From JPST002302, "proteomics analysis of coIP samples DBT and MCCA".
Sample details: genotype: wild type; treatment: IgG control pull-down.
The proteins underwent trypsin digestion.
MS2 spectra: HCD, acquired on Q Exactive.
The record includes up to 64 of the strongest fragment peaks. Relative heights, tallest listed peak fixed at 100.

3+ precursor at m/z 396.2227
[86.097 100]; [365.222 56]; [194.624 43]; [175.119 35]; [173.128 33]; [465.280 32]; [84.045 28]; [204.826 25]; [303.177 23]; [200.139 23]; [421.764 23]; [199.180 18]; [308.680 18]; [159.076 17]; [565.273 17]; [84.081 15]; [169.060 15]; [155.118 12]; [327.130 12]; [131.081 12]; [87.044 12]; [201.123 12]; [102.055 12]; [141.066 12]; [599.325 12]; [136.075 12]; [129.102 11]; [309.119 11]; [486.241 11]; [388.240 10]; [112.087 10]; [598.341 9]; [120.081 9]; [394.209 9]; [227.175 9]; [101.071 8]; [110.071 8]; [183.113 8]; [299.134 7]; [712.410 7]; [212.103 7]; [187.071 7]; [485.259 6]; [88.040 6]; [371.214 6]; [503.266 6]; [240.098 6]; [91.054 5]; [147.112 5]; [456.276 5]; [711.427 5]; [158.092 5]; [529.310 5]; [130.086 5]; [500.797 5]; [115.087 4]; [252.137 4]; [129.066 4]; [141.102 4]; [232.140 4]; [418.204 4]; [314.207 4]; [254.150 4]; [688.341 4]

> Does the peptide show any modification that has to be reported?
The answer is no.

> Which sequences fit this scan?
EGASILLDGRR, 0.99

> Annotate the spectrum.
86.10 → immonium L/I
365.22 → y6++
194.62 → y3++
175.12 → y1
173.13 → internal SI-CO
465.28 → y8++
84.05 → immonium E-H2O
421.76 → y7++
199.18 → internal IL-CO
308.68 → y5++
159.08 → a2
169.06 → b2-H2O
327.13 → b4-H2O
201.12 → internal SI
102.06 → a1
599.33 → y5-NH3
486.24 → y4-NH3
388.24 → y3
112.09 → immonium R-NH3
598.34 → y5-H2O
227.18 → internal IL
101.07 → internal GA-CO
183.11 → internal SI-H2O
712.41 → y6-NH3
187.07 → b2
485.26 → y4-H2O
88.04 → immonium D
371.21 → y3-NH3
503.27 → y4
240.10 → b3-H2O
456.28 → y8-H2O++
711.43 → y6-H2O
158.09 → y1-NH3
529.31 → y10++
500.80 → y9++
252.14 → y4++
129.07 → internal GA
314.21 → internal SIL

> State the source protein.
Methylmalonate-semialdehyde/malonate-semialdehyde dehydrogenase [acylating], mitochondrial (Aldh6a1, Q9EQ20), residues 377 to 387.

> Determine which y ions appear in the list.
y1, y3, y4, y5, y6, y7, y8, y9 and y10.

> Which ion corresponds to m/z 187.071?
You are looking at b2 at m/z 187.071, which corresponds to the first 2 residues (EG), charge 1+.